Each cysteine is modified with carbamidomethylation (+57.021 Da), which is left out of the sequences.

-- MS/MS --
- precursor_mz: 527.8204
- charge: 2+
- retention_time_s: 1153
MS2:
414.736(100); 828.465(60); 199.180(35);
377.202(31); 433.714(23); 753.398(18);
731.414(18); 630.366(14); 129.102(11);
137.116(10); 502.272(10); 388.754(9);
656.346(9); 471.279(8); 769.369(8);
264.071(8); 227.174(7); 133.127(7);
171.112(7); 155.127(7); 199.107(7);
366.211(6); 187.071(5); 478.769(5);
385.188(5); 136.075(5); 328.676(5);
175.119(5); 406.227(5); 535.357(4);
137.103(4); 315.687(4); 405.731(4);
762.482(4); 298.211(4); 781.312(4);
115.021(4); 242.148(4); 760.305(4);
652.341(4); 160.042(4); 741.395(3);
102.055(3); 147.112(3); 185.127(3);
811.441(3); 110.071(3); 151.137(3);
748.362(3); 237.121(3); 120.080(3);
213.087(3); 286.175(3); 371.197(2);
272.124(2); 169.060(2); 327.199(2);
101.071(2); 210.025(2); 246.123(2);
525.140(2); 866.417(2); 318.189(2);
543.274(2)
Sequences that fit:
  LLPTKNNVR	0.99
Mods: none | Theoretical neutral mass: 1053.6295 Da | Mass error: -3.1 ppm | Share of listed intensity explained: 54% | Protein match: Nucleolar protein 6 (NOL6, Q9H6R4) | Residues: 267-275 | Organism: Homo sapiens | Precursor neutral mass: 1053.626 Da
Fragment ions: 175.119 -> y1 +R; 502.272 -> y4 +NNV; 630.366 -> y5 +K; 315.687 -> y5²⁺; 731.414 -> y6 +T; 366.211 -> y6²⁺; 828.465 -> y7 +P; 414.736 -> y7²⁺; 471.279 -> y8²⁺ +L; 227.174 -> b2 +LL; 811.441 -> y7-NH3; 405.731 -> y7-H2O²⁺; 406.227 -> y7-NH3²⁺; 535.357 -> b5-H2O; 199.180 -> a2; 171.112 -> internal PT-CO; 199.107 -> internal PT; 327.199 -> internal PTK

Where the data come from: Sampled organism(s): Homo sapiens. The sample: extract: whole proteome; method: triplex SILAC (light/medium/heavy), basic reversed-phase fractionation, Q Exactive; silac mix: light lenalidomide 1 uM, medium lenalidomide 10 uM, heavy DMSO; fraction: 06. Proteins were digested with trypsin. Fragmentation: HCD.